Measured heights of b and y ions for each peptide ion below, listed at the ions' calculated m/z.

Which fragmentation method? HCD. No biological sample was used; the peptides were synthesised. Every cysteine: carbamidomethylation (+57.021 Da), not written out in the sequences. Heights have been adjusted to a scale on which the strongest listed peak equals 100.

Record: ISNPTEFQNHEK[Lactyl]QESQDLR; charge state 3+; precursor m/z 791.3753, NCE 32
175.119 / 42.80 y1
201.123 / 48.58 b2
288.203 / 100.00 y2
309.664 / 4.28 y5++
315.166 / 20.54 b3
403.230 / 9.96 y3
412.219 / 2.67 b4
513.267 / 6.38 b5
531.289 / 2.69 y4
538.273 / 2.13 y8++
618.321 / 13.96 y5
671.323 / 10.00 y10++
728.345 / 23.66 y11++
747.363 / 38.60 y6
749.352 / 5.00 b12++
865.908 / 37.38 y13++
875.422 / 10.41 y7
921.419 / 15.98 b15++
930.430 / 51.42 y14++
980.953 / 56.10 y15++
1029.480 / 84.52 y16++
1075.538 / 21.29 y8
1086.501 / 15.71 y17++
1130.017 / 29.66 y18++
1204.580 / 5.69 y9
1341.639 / 13.56 y10
1455.682 / 18.86 y11
1730.809 / 2.14 y13

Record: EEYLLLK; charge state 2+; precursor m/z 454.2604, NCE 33
147.113 / 95.31 y1
259.092 / 11.79 b2
260.197 / 100.00 y2
325.218 / 1.73 y5++
373.281 / 87.26 y3
422.156 / 3.39 b3
486.365 / 54.74 y4
649.428 / 49.19 y5
778.471 / 5.08 y6

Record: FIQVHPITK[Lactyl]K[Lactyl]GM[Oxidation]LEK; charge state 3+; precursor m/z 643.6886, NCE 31
147.113 / 44.17 y1
261.160 / 20.58 b2
276.155 / 10.57 y2
361.703 / 1.68 b6++
389.239 / 20.14 y3
397.210 / 18.38 y6++
488.287 / 0.70 b4
497.268 / 0.78 y7++
593.296 / 28.39 y5
625.346 / 100.00 b5
652.860 / 13.21 y10++
721.390 / 20.85 y11++
722.398 / 11.30 b6
770.913 / 4.99 b12++
770.924 / 4.99 y12++
793.412 / 9.44 y6
834.953 / 19.25 y13++
891.495 / 23.46 y14++
891.977 / 8.67 b14++
936.530 / 4.98 b8
993.529 / 7.20 y7
1094.576 / 22.35 y8
1207.660 / 3.98 y9
1304.713 / 32.06 y10
1336.762 / 0.63 b10

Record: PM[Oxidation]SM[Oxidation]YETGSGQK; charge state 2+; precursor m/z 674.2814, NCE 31
147.113 / 30.40 y1
245.095 / 100.00 b2
275.171 / 1.74 y2
332.127 / 13.43 b3
332.193 / 18.29 y3
419.225 / 25.42 y4
476.246 / 28.25 y5
479.163 / 17.11 b4
577.294 / 56.49 y6
625.755 / 1.44 y11++
642.226 / 3.29 b5
706.337 / 18.26 y7
771.269 / 7.09 b6
869.400 / 42.55 y8
872.316 / 9.53 b7
929.338 / 3.12 b8
1016.435 / 6.23 y9
1103.467 / 44.07 y10
1201.450 / 3.20 b11
1250.503 / 6.54 y11

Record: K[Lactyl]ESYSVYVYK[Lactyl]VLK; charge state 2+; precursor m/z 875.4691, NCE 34
147.113 / 16.61 y1
260.197 / 23.08 y2
330.166 / 95.07 b2
359.265 / 22.64 y3
417.198 / 100.00 b3
559.381 / 42.19 y4
580.261 / 4.07 b4
667.293 / 3.21 b5
696.340 / 1.51 b10++
722.445 / 52.78 y5
766.362 / 1.78 b6
821.513 / 31.86 y6
929.425 / 1.96 b7
984.576 / 61.96 y7
1028.494 / 1.28 b8
1083.645 / 23.96 y8
1170.677 / 47.83 y9
1191.557 / 2.53 b9
1333.740 / 16.89 y10
1420.772 / 44.95 y11
1549.815 / 9.92 y12

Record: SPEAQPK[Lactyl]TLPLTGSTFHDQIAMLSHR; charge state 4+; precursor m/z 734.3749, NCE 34
175.119 / 17.13 y1
185.092 / 8.80 b2
312.178 / 4.85 y2
314.135 / 11.44 b3
357.689 / 1.16 y6++
385.172 / 11.15 b4
403.205 / 1.40 y10+++
405.703 / 5.98 b7++
414.231 / 0.60 y7++
456.227 / 10.47 b8++
512.294 / 16.96 y4
512.769 / 1.50 b9++
513.230 / 57.71 b5
535.774 / 1.19 y9++
561.295 / 0.94 b10++
604.304 / 14.21 y10++
605.305 / 2.54 y16+++
610.283 / 2.86 b6
637.656 / 7.01 y17+++
643.334 / 15.52 y5
677.838 / 6.32 y11++
714.372 / 33.94 y6
728.362 / 5.31 y12++
771.878 / 7.08 y13++
800.388 / 27.78 y14++
808.090 / 1.89 y21+++
810.399 / 9.67 b7
827.456 / 12.71 y7
850.912 / 74.17 y15++
907.454 / 21.85 y16++
911.447 / 22.18 b8
955.514 / 23.62 y8
955.981 / 100.00 y17++
1012.523 / 1.89 y18++
1024.531 / 15.41 b9
1054.518 / 2.27 b19++
1063.047 / 3.19 y19++
1070.541 / 31.69 y9
1207.600 / 26.81 y10
1211.631 / 0.88 y21++
1268.641 / 2.97 b23++
1354.668 / 9.70 y11
1455.716 / 4.46 y12
1542.748 / 1.92 y13
1599.770 / 4.24 y14
1700.817 / 2.25 y15

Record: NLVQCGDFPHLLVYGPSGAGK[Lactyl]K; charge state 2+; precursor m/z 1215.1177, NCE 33
147.113 / 12.41 y1
228.134 / 100.00 b2
327.203 / 55.86 b3
347.229 / 19.32 y2
404.250 / 44.04 y3
475.287 / 10.23 y4
532.309 / 24.60 y5
619.341 / 9.02 y6
716.394 / 50.54 y7
773.415 / 90.38 y8
907.975 / 7.27 y17++
936.479 / 83.30 y9
1035.547 / 44.60 y10
1148.631 / 40.84 y11
1261.715 / 23.78 y12
1398.774 / 19.40 y13
1495.827 / 46.92 y14
1642.895 / 14.60 y15

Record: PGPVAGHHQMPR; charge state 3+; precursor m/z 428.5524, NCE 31
155.081 / 65.09 b2
175.119 / 8.81 y1
252.134 / 2.18 b3
272.172 / 18.77 y2
308.664 / 2.79 b7++
334.668 / 33.35 y5++
351.203 / 2.78 b4
377.193 / 42.63 b8++
403.198 / 39.16 y6++
403.212 / 39.16 y3
422.240 / 3.92 b5
431.709 / 15.98 y7++
441.222 / 2.43 b9++
467.227 / 72.07 y8++
479.261 / 3.58 b6
506.743 / 0.32 b10++
516.761 / 35.40 y9++
531.271 / 37.79 y4
565.288 / 49.32 y10++
593.799 / 100.00 y11++
616.320 / 9.29 b7
668.330 / 34.57 y5
753.379 / 0.67 b8
805.389 / 7.10 y6
862.410 / 24.01 y7
881.438 / 0.15 b9
933.447 / 20.46 y8
1012.478 / 0.43 b10
1032.516 / 3.94 y9

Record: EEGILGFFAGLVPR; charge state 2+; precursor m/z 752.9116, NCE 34
175.119 / 8.28 y1
259.092 / 6.61 b2
272.172 / 18.82 y2
316.114 / 25.22 b3
371.240 / 2.99 y3
429.198 / 7.21 b4
484.324 / 1.90 y4
541.346 / 11.98 y5
542.282 / 1.47 b5
612.383 / 17.37 y6
759.451 / 31.62 y7
906.520 / 20.65 y8
963.541 / 100.00 y9
1076.625 / 77.93 y10
1189.709 / 2.09 y11
1246.731 / 13.49 y12

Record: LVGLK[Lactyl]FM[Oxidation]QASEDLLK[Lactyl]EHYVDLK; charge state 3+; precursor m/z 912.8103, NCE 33
147.113 / 36.38 y1
213.160 / 44.95 b2
260.197 / 100.00 y2
270.181 / 80.42 b3
375.224 / 46.78 y3
383.265 / 13.54 b4
474.292 / 24.32 y4
552.290 / 8.98 y8++
583.381 / 10.72 b5
637.356 / 29.66 y5
665.374 / 9.88 y10++
730.450 / 5.88 b6
774.414 / 39.99 y6
830.925 / 14.32 y13++
866.444 / 14.53 y14++
903.457 / 41.75 y7
930.473 / 11.34 y15++
1003.991 / 13.26 y16++
1077.525 / 33.23 y17++
1103.573 / 60.06 y8
1177.583 / 14.58 y18++
1216.657 / 30.37 y9
1262.636 / 8.06 y20++
1329.741 / 16.37 y10
1407.682 / 4.97 b12
1444.768 / 20.98 y11
1573.811 / 8.39 y12
1660.843 / 30.22 y13
1731.880 / 13.53 y14

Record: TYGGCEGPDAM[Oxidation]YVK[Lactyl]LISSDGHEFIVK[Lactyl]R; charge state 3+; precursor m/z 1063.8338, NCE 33
175.119 / 55.37 y1
265.118 / 21.81 b2
322.140 / 13.06 b3
375.235 / 27.32 y2
474.303 / 29.15 y3
673.839 / 27.03 y11++
730.381 / 18.40 y12++
734.456 / 35.30 y5
863.499 / 22.22 y6
1000.557 / 15.81 y7
1057.579 / 53.96 y8
1172.606 / 20.43 y9
1259.638 / 35.62 y10
1261.633 / 23.39 y21++
1346.670 / 100.00 y11
1459.754 / 48.54 y12
1572.838 / 44.87 y13
1772.954 / 28.15 y14

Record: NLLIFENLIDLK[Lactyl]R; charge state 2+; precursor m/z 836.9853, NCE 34
175.119 / 20.73 y1
228.134 / 61.18 b2
341.218 / 91.99 b3
375.235 / 8.53 y2
415.261 / 2.37 y6++
454.302 / 6.86 b4
488.319 / 35.91 y3
601.371 / 0.88 b5
603.346 / 22.34 y4
716.430 / 22.27 y5
730.413 / 2.24 b6
829.514 / 11.93 y6
844.456 / 2.09 b7
943.557 / 31.10 y7
957.540 / 2.02 b8
1072.600 / 35.82 y8
1219.668 / 100.00 y9
1332.752 / 56.79 y10
1445.836 / 15.84 y11

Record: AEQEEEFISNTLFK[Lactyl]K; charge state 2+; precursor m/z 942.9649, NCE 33
147.113 / 17.61 y1
201.087 / 37.72 b2
329.146 / 32.96 b3
347.229 / 73.78 y2
458.188 / 16.36 b4
494.297 / 61.82 y3
587.231 / 9.31 b5
607.381 / 25.05 y4
708.429 / 21.35 y5
716.273 / 12.76 b6
822.472 / 23.43 y6
863.342 / 10.06 b7
909.504 / 100.00 y7
976.426 / 3.57 b8
1022.588 / 47.29 y8
1063.458 / 1.67 b9
1169.656 / 49.34 y9
1298.699 / 28.20 y10
1427.742 / 25.15 y11
1556.784 / 15.10 y12